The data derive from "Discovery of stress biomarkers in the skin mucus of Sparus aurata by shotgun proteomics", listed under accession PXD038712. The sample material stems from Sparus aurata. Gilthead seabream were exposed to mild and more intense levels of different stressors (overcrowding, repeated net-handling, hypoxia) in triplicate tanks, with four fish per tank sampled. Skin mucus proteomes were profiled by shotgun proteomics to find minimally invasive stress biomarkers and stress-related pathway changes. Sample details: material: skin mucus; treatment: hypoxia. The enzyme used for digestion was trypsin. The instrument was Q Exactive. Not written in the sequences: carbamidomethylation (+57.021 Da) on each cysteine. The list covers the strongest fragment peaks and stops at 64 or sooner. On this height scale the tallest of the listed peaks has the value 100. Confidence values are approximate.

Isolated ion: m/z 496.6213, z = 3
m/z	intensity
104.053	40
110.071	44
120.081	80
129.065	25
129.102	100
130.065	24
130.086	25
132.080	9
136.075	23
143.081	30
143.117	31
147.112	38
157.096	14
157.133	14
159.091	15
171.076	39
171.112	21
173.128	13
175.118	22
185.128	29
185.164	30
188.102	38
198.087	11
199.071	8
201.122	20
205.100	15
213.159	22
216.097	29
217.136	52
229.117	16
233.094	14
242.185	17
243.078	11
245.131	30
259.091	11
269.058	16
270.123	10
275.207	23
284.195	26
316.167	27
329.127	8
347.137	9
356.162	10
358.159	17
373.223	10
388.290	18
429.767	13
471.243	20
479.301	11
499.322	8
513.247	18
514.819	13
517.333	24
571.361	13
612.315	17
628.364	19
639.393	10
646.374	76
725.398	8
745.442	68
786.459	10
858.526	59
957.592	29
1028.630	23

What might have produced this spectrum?
NTMLAVLVEELKK (99%)

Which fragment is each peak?
- immonium M, 104.053
- y1-H2O, 129.102
- y1-NH3, 130.086
- internal AV-CO, 143.117
- y1, 147.112
- internal LA-CO, 157.133
- internal AV, 171.112
- internal LA, 185.128
- internal VL-CO, 185.164
- a2, 188.102
- b2-H2O, 198.087
- b2-NH3, 199.071
- internal VE-CO, 201.122
- internal TM-CO, 205.100
- internal VL, 213.159
- b2, 216.097
- internal ML-CO, 217.136
- internal VE, 229.117
- internal TM, 233.094
- internal LK, 242.185
- internal ML, 245.131
- internal EE, 259.091
- y2, 275.207
- internal LAV, 284.195
- internal MLA, 316.167
- b3-H2O, 329.127
- b3, 347.137
- internal VEE, 358.159
- y6^2, 373.223
- y3, 388.290
- y7^2, 429.767
- internal LVEE, 471.243
- y8^2, 479.301
- y4-H2O, 499.322
- b5-H2O, 513.247
- y9^2, 514.819
- y4, 517.333
- y10^2, 571.361
- b6-H2O, 612.315
- y5-H2O, 628.364
- y5, 646.374
- b7-H2O, 725.398
- y6, 745.442
- y7, 858.526
- y8, 957.592
- y9, 1028.630

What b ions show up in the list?
b2 and b3.